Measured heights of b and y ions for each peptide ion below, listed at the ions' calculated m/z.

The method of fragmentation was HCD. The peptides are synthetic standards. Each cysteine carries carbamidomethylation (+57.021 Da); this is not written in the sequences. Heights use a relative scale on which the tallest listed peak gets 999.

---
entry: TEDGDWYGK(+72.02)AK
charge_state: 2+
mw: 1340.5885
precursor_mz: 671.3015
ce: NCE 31
data:
  147.113: 145  # y1
  218.150: 257  # y2
  231.098: 999  # b2
  346.124: 200  # b3
  403.146: 25  # b4
  412.719: 11  # y6^2
  418.266: 181  # y3
  470.232: 3  # y7^2
  475.287: 773  # y4
  518.173: 90  # b5
  556.256: 1  # y9^2
  638.351: 707  # y5
  704.252: 8  # b6
  824.430: 487  # y6
  867.316: 11  # b7
  939.457: 122  # y7
  996.479: 358  # y8
  1111.505: 895  # y9
  1240.548: 26  # y10

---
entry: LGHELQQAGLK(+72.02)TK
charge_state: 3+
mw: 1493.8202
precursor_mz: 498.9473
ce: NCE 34
data:
  147.113: 335  # y1
  171.113: 58  # b2
  248.160: 244  # y2
  275.653: 29  # b5^2
  281.184: 31  # y4^2
  308.172: 142  # b3
  309.695: 17  # y5^2
  339.682: 231  # b6^2
  345.213: 16  # y6^2
  403.711: 60  # b7^2
  437.214: 365  # b4
  448.277: 519  # y3
  550.298: 260  # b5
  561.361: 164  # y4
  618.382: 999  # y5
  678.357: 302  # b6
  689.419: 564  # y6
  691.375: 22  # y12^2
  806.416: 107  # b7
  817.478: 65  # y7
  934.474: 14  # b9

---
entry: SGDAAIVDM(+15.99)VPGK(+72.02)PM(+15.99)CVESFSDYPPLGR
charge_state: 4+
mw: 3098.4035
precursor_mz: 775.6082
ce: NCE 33
data:
  145.061: 29  # b2
  175.119: 118  # y1
  221.642: 27  # y4^2
  232.140: 55  # y2
  260.088: 128  # b3
  270.169: 314  # y5^2
  331.125: 49  # b4
  345.224: 22  # y3
  351.700: 30  # y6^2
  402.162: 263  # b5
  442.277: 393  # y4
  515.246: 158  # b6
  539.330: 999  # y5
  614.314: 79  # b7
  702.393: 387  # y6
  729.341: 60  # b8
  817.420: 151  # y7
  876.377: 115  # b9
  904.452: 224  # y8
  975.445: 139  # b10
  985.953: 30  # y16^2
  1051.521: 78  # y9
  1138.553: 130  # y10
  1186.042: 13  # y20^2
  1267.595: 130  # y11
  1329.635: 53  # b13
  1366.664: 19  # y12